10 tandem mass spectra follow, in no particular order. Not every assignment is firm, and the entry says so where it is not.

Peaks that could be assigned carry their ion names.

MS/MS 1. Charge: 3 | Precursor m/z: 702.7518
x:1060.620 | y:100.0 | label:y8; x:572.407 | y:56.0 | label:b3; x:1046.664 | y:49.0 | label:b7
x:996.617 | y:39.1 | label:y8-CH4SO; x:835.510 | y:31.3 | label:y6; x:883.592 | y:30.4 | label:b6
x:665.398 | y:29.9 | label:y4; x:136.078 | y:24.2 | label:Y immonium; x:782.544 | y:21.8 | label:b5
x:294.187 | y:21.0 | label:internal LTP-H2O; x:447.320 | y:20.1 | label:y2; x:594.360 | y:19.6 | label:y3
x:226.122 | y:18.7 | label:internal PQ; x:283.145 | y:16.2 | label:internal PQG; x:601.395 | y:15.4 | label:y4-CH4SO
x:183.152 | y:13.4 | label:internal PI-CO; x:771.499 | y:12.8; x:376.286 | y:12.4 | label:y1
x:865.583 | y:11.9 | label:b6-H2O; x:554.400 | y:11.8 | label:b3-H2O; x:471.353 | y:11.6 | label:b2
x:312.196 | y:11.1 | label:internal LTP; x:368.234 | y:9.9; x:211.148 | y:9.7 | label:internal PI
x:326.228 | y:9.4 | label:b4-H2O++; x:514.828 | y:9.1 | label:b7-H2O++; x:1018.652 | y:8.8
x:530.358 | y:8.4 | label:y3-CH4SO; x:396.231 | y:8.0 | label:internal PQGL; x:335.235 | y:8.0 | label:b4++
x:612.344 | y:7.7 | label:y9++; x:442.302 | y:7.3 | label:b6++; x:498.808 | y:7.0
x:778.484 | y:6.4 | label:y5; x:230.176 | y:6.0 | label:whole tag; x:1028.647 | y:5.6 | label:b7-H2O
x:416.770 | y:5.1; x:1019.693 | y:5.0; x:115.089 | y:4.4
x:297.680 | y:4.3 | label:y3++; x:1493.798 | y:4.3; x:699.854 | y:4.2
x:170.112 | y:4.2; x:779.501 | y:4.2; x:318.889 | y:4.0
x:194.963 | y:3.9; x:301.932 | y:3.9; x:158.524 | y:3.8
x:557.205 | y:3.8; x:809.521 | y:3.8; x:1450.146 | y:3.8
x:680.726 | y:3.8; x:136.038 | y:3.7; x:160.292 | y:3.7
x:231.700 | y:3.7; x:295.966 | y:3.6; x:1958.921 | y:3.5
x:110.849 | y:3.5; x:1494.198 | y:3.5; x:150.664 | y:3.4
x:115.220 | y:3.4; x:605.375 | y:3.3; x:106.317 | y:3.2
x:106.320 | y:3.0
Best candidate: K(tmt)LTPITYPQGLAM(ox)AK(tmt)
Certainty: highly likely, 95%
Modifications: a TMT 6/10/11-plex tag on K1, oxidation on M13 and a TMT 6/10/11-plex tag on K15 | Share of listed intensity explained: 82% | Protein match: Ras-related C3 botulinum toxin substrate 1 (Rac1, P63001)

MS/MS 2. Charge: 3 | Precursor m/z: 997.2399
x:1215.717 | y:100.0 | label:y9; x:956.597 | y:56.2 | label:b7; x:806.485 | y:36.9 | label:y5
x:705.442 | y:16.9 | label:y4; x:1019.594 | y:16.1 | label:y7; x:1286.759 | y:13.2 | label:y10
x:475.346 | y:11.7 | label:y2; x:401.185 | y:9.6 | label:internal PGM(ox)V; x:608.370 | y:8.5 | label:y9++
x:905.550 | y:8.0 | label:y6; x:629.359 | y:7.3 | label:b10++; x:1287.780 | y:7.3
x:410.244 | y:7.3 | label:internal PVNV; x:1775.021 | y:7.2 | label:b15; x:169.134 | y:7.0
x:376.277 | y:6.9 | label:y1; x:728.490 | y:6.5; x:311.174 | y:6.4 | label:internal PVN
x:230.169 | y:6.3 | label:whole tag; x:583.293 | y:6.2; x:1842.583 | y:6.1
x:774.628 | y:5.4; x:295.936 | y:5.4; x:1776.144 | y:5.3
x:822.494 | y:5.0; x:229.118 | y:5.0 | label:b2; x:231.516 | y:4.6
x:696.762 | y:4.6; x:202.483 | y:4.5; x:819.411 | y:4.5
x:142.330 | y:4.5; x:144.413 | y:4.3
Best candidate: VETGVLK(tmt)PGM(ox)VVTFAPVNVTTEVK(tmt)
Certainty: about even, 55%
Runners-up: VETGVLK(tmt)P(ox)GMVVTFAPVNVTTEVK(tmt) - less likely, 30%
The peaks do not settle the modification site.
Protein match: Elongation factor 1-alpha 1 (Eef1a1, P10126)

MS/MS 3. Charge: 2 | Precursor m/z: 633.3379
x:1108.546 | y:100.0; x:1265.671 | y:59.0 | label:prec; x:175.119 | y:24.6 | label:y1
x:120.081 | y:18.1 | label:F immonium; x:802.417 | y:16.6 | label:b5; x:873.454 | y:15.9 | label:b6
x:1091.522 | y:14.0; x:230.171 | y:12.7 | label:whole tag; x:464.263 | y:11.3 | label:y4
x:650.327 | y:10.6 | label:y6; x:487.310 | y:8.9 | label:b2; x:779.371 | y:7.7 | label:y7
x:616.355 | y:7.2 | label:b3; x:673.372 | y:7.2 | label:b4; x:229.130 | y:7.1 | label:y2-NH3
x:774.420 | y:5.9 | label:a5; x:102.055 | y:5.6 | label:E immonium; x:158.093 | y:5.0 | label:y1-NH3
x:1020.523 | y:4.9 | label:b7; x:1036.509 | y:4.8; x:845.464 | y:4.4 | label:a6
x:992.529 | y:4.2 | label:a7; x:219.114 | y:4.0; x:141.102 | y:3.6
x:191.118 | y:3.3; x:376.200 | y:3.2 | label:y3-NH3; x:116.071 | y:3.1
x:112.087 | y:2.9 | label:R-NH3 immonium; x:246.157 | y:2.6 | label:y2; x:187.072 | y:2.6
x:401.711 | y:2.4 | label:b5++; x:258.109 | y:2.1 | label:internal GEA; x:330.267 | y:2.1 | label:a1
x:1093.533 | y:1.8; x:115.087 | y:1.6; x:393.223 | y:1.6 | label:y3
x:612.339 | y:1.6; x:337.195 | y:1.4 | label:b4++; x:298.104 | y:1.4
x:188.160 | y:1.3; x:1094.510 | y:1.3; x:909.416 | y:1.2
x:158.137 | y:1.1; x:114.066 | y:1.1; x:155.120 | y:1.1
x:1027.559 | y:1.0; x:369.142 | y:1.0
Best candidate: (tmt)-KEEGEAFAR
Certainty: more likely than not, 75%
Runners-up: K(tmt)EEGEAFAR - less likely, 15%
The peaks do not settle the modification site.
Protein match: Ras-related protein Rab-2A (Rab2a, P53994)

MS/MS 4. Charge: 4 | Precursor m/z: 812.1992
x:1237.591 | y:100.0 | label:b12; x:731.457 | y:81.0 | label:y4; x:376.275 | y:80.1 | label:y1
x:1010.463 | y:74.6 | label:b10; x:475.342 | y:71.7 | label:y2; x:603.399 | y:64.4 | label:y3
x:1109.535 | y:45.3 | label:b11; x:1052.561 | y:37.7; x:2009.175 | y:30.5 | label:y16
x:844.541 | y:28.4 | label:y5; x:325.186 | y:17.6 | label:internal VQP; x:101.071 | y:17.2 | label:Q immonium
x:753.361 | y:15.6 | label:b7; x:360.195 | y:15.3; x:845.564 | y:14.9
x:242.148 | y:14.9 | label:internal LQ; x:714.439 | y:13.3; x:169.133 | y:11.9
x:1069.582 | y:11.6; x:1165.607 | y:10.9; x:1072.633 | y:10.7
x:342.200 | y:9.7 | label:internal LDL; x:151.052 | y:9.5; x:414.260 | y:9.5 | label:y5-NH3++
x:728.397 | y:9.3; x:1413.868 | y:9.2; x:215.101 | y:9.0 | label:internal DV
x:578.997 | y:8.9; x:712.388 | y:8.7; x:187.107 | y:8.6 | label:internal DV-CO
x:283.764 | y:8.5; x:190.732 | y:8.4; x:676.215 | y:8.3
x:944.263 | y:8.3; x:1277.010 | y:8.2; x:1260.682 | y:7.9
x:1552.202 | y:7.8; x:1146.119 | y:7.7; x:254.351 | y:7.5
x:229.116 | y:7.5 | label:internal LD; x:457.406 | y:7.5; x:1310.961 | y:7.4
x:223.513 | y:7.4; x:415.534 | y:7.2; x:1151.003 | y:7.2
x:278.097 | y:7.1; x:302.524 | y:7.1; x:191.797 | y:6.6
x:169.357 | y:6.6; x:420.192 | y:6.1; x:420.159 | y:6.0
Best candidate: AHVTLGC(pam)AADVQPVQTGLDLLDILQQVK(tmt)
Certainty: highly likely, 90%
Modifications: propionamide on C7 and a TMT 6/10/11-plex tag on K28 | Share of listed intensity explained: 68% | Protein match: 2',3'-cyclic-nucleotide 3'-phosphodiesterase (Cnp, P16330)

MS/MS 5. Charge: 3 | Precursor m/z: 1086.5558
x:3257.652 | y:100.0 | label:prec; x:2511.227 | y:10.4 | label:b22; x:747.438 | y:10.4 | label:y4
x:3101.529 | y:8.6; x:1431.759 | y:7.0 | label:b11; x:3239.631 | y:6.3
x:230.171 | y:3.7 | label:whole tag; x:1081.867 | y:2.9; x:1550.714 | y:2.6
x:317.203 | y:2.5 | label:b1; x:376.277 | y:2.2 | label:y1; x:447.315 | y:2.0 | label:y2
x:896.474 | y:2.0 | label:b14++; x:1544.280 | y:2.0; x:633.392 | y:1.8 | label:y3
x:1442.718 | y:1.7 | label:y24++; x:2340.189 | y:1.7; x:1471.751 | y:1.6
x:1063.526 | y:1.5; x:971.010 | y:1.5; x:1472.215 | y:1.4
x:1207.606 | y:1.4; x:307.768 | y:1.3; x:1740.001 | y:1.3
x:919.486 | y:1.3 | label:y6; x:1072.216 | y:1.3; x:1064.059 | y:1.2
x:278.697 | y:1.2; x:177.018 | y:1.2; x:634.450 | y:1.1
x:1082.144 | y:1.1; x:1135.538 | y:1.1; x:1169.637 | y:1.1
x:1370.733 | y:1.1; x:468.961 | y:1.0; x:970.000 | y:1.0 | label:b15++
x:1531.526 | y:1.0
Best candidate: (tmt)-SGPFGQIFRPDNFVFGQSGAGN(deam)NWAK(tmt)
Certainty: highly likely, 90%
Modifications: a TMT 6/10/11-plex tag on the N-terminus, deamidation on N22 and a TMT 6/10/11-plex tag on K26 | Share of listed intensity explained: 76%

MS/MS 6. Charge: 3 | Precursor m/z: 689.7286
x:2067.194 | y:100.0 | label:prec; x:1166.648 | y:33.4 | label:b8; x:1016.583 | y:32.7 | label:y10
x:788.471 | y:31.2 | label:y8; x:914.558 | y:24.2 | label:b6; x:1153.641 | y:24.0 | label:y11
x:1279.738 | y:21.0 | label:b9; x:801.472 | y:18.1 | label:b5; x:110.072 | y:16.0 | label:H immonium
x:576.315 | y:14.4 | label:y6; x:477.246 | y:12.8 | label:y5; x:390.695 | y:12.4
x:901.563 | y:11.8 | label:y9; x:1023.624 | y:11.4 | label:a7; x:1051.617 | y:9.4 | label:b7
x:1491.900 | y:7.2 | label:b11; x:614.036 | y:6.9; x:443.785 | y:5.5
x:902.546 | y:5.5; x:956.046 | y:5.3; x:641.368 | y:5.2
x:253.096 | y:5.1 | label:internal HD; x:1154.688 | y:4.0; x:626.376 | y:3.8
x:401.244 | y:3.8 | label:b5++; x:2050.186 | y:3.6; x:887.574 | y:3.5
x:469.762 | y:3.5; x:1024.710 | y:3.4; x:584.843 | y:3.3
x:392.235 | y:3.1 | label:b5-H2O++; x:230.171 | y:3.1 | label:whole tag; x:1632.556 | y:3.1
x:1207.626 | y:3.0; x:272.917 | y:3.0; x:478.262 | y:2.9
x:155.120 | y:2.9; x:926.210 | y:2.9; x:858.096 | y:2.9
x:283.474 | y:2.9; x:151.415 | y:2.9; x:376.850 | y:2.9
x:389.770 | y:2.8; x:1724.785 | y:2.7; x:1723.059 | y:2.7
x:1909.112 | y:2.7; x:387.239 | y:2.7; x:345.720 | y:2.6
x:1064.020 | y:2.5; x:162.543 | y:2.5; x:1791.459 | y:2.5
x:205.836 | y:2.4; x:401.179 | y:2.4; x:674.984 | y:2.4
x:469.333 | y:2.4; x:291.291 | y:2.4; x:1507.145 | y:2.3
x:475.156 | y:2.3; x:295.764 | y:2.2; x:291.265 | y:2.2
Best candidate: LDK(tmt)SQIHDIVLVGGSTR
Certainty: highly likely, 90%
Modifications: a TMT 6/10/11-plex tag on K3 | Share of listed intensity explained: 73% | Protein match: Heat shock cognate 71 kDa protein (Hspa8, P63017)

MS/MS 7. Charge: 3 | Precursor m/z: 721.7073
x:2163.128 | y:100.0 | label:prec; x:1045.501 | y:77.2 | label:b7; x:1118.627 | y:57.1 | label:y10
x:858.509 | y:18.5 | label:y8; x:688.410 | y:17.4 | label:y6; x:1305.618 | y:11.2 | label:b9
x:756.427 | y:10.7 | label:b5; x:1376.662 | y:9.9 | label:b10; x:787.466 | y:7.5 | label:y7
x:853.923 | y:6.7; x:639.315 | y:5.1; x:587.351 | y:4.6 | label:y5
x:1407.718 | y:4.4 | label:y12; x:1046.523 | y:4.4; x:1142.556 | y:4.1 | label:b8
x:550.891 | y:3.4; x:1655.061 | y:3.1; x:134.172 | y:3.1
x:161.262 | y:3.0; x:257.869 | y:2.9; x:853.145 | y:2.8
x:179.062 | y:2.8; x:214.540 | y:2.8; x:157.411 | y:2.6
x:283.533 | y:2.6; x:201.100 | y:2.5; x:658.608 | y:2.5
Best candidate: (tmt)-RPSAN(deam)C(pam)DPYAVTEAIVR
Certainty: highly likely, 85%
Modifications: a TMT 6/10/11-plex tag on the N-terminus, deamidation on N5 and propionamide on C6 | Share of listed intensity explained: 87%

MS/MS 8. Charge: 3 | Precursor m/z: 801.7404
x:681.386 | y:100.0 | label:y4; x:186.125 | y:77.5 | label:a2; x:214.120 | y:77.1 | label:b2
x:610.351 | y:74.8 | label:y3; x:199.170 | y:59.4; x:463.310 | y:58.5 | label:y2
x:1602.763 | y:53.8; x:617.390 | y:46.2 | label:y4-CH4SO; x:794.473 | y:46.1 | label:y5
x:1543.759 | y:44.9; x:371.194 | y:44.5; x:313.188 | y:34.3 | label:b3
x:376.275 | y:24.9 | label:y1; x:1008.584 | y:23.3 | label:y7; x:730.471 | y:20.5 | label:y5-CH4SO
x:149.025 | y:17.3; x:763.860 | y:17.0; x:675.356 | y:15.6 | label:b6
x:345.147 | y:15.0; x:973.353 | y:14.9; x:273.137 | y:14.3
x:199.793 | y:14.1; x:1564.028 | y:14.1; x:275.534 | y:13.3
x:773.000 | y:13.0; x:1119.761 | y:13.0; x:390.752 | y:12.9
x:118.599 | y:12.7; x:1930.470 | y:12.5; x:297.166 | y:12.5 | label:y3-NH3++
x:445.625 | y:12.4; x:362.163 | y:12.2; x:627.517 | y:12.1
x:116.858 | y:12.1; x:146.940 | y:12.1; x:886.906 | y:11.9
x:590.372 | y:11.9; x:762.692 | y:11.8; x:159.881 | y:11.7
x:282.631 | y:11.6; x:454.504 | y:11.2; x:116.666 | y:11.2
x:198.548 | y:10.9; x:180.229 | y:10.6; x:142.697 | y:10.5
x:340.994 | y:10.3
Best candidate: NVVSQFVSSMSASADVLAM(ox)SK(tmt)
Certainty: highly likely, 90%
Modifications: oxidation on M19 and a TMT 6/10/11-plex tag on K21 | Share of listed intensity explained: 52% | Protein match: Cytochrome b-c1 complex subunit Rieske, mitochondrial (Uqcrfs1, Q9CR68)

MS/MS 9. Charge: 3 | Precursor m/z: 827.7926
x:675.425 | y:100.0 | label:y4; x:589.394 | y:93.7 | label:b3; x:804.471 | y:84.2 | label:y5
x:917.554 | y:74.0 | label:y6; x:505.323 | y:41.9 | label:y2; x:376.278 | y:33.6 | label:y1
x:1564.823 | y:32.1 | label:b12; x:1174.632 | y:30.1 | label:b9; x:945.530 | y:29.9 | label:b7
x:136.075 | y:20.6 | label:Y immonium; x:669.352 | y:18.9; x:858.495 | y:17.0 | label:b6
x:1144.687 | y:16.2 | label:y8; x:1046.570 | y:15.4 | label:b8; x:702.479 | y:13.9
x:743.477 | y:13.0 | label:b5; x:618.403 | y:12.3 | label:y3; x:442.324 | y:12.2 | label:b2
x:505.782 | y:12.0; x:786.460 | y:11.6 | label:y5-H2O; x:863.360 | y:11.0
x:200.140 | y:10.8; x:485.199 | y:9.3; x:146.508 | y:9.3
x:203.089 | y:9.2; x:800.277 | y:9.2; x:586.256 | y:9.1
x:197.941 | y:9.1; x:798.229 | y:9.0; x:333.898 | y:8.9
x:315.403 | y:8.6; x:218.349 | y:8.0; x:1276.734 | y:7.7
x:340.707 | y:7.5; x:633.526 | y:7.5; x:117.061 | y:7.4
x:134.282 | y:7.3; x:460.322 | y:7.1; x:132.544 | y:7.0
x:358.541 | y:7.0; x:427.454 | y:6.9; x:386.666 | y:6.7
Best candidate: (tmt)-VLFPGN(deam)STQYNILEGLEK(tmt)
Certainty: almost certain, 99%
Modifications: a TMT 6/10/11-plex tag on the N-terminus, deamidation on N6 and a TMT 6/10/11-plex tag on K18 | Share of listed intensity explained: 74% | Protein match: Microtubule-associated protein 1B (Map1b, P14873)

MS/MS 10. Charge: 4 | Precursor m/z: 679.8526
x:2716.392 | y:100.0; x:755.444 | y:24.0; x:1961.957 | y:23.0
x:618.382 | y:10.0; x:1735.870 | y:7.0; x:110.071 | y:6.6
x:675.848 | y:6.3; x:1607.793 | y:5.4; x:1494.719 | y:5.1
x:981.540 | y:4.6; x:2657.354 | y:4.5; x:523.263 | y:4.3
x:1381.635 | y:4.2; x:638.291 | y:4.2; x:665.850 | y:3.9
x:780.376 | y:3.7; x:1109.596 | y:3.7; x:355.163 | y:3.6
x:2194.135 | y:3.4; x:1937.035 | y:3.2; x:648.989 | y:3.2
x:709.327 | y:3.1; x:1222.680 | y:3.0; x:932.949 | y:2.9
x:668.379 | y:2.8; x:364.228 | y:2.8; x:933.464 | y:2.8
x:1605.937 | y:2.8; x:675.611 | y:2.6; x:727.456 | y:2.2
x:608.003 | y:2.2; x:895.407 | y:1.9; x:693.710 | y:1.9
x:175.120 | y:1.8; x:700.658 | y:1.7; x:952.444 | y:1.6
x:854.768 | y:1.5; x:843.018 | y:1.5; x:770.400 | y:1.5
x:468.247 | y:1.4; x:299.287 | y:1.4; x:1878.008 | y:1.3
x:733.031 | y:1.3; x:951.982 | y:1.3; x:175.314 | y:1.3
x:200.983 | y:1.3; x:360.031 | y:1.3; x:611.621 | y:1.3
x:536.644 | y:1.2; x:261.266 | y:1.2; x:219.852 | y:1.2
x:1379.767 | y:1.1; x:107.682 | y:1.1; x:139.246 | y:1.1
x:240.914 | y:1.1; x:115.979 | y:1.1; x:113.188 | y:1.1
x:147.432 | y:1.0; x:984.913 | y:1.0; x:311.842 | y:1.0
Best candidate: unidentified

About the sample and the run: The material is from Mus musculus. Proteins were digested with trypsin. Acquired on LTQ Orbitrap Velos. The peak lists were processed by MaxQuant, which moves fragments of known charge to their 1+ m/z.